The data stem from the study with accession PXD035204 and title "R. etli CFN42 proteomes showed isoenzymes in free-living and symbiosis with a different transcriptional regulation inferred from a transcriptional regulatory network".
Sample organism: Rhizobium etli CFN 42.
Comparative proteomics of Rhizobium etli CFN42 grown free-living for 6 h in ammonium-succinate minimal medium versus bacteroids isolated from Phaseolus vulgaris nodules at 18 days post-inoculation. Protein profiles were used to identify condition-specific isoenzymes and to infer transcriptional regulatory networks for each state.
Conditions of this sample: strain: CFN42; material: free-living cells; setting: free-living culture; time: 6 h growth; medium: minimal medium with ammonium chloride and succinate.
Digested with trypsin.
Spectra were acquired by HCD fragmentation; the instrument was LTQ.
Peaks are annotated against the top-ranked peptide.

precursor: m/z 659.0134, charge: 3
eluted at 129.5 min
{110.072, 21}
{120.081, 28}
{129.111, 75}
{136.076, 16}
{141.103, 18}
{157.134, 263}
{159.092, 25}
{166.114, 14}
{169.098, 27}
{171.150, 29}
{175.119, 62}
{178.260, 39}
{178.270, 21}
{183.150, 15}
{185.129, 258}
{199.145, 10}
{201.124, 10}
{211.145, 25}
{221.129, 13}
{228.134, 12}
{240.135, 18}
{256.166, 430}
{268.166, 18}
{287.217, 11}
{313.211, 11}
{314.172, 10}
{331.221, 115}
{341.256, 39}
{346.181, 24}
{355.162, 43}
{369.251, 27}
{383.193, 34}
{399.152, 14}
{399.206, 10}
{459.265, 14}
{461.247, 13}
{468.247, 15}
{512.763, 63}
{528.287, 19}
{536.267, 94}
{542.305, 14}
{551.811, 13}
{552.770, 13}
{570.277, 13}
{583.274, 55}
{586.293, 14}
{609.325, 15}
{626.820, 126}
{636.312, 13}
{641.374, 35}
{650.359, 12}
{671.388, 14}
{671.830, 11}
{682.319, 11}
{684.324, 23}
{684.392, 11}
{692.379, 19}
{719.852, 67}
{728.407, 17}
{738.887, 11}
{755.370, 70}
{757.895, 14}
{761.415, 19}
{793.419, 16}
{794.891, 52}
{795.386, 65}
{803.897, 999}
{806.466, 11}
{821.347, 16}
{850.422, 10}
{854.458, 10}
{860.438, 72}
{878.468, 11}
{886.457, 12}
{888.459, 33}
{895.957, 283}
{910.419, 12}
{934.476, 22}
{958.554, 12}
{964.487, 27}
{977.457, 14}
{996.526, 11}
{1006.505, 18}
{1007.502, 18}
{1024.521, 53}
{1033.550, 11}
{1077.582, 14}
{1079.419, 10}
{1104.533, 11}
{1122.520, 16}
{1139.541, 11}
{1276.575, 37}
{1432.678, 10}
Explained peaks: 136.076 [imm(Y)]; 141.103 [int PA-28]; 157.134 [a2]; 166.114 [y2(2+)]; 169.098 [int PA]; 175.119 [y1]; 183.150 [int LP-28]; 185.129 [b2]; 201.124 [int LS]; 211.145 [int LP]; 240.135 [int PAA]; 256.166 [b3]; 313.211 [y2-18]; 331.221 [y2]; 341.256 [a4]; 355.162 [int PAAD]; 369.251 [b4]; 468.247 [int PAADI]; 512.763 [y9(2+)]; 570.277 [y10(2+)]; 583.274 [int PAADID]; 626.820 [y11(2+)]; 719.852 [y13(2+)]; 755.370 [y14(2+)]; 794.891 [y15-18(2+)]; 795.386 [y15-17(2+)]; 803.897 [y15(2+)]; 860.438 [y16(2+)]; 895.957 [y17(2+)]; 1006.505 [y9-18]; 1007.502 [y9-17]; 1024.521 [y9]; 1122.520 [y10-17]; 1139.541 [y10]
Match: AIALPAADIDTYGLSGDRR, firm
Monoisotopic mass: 1974.0171 Da; Mass error: +0.7 ppm; Organism: Rhizobium etli; Order not fixed by the main ion series: A1-I2, A7-D8, T11-D17